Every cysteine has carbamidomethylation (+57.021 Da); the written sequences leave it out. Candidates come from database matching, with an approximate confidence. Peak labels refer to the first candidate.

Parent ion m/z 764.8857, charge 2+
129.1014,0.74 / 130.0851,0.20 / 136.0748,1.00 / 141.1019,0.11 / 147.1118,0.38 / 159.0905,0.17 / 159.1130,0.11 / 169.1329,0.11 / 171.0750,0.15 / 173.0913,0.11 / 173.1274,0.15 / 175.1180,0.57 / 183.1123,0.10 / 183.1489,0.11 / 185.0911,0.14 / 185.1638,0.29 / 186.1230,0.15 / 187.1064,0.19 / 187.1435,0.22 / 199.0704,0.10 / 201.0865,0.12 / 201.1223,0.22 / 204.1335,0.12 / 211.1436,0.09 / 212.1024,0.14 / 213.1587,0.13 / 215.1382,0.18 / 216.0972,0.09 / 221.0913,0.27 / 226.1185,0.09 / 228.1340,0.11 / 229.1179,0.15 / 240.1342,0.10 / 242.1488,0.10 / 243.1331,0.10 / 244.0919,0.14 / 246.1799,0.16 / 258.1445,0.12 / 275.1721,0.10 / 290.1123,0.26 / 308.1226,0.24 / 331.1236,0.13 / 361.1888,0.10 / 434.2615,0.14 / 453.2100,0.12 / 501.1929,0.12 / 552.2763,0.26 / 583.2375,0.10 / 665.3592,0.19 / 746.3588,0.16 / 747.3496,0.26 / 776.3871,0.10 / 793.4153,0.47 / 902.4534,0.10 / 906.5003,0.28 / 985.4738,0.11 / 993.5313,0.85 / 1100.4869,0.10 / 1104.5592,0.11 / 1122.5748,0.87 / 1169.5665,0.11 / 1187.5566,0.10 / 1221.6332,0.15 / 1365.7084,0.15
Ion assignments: 175.1180: y(1)+ +R, 453.2100: y(3)+ +YD, 552.2763: y(4)+ +V, 665.3592: y(5)+ +I, 793.4153: y(6)+ +Q, 906.5003: y(7)+ +I, 993.5313: y(8)+ +S, 1122.5748: y(9)+ +E, 1221.6332: y(10)+ +V, 221.0913: b(2)+ +YG, 308.1226: b(3)+ +S, 776.3871: y(6)-NH3+, 1104.5592: y(9)-H2O+, 290.1123: b(3)-H2O+, 159.1130: internal-SV-CO, 173.1274: internal-SI-CO, 183.1123: internal-SI-H2O, 185.1638: internal-IV-CO, 187.1064: internal-SV, 201.1223: internal-SI, 213.1587: internal-IV, 229.1179: internal-VE, 242.1488: internal-IQ, 136.0748: Imm-Y
Top candidate: YGSVESIQIVYDR
Posterior probability: 99%
Modifications: none
Formula: C68H105N17O23
Monoisotopic mass: 1527.7569 Da
Error: -0.0 ppm
Share of listed intensity explained: 54%
Backbone bonds with an ion: 10 of 12
Observed mass: 1527.757 Da
Residues the ladder does not order: Y1-G2, Y11-D12

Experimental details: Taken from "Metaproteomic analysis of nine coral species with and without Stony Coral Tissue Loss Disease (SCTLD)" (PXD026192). The sample: organism: Meandrina meandrites; material: coral nubbin (tissue with skeleton). Enzymatic digestion was performed using trypsin. Spectra from Orbitrap Fusion Lumos.